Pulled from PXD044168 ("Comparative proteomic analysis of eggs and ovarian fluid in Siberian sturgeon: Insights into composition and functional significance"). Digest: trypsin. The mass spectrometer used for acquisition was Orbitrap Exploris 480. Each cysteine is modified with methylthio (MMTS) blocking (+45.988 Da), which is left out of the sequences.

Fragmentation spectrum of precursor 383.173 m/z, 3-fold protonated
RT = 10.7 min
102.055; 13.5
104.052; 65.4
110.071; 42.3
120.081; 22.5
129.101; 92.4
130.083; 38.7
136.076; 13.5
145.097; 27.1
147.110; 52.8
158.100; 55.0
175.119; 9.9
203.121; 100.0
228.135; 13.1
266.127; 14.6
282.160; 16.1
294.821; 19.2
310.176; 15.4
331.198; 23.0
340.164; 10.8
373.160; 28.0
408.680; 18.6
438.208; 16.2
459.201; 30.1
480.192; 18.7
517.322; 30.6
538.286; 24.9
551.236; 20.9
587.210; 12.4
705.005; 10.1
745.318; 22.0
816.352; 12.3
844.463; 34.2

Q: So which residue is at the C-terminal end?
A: Lysine, written K.

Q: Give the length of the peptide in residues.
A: Number of residues: 11.

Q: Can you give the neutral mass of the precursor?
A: The calculation (m/z − 1.00728) × 3 returns 1146.497 Da.

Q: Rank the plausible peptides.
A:
1. MVTAGHACPSK | 99%

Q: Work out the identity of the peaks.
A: 104.052: M immonium, 110.071: H immonium, 129.101: y1-18, 147.110: y1, 203.121: a2, 266.127: int(AGH), 331.198: y3, 373.160: y7^2, 408.680: y8^2, 459.201: y9^2, 480.192: y4, 551.236: y5, 745.318: y7, 816.352: y8

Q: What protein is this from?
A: Fructose-bisphosphate aldolase (EOD39_17979, A0A444V1Z2, Acipenser ruthenus), residues 194 to 204 (shared; other genes: 2).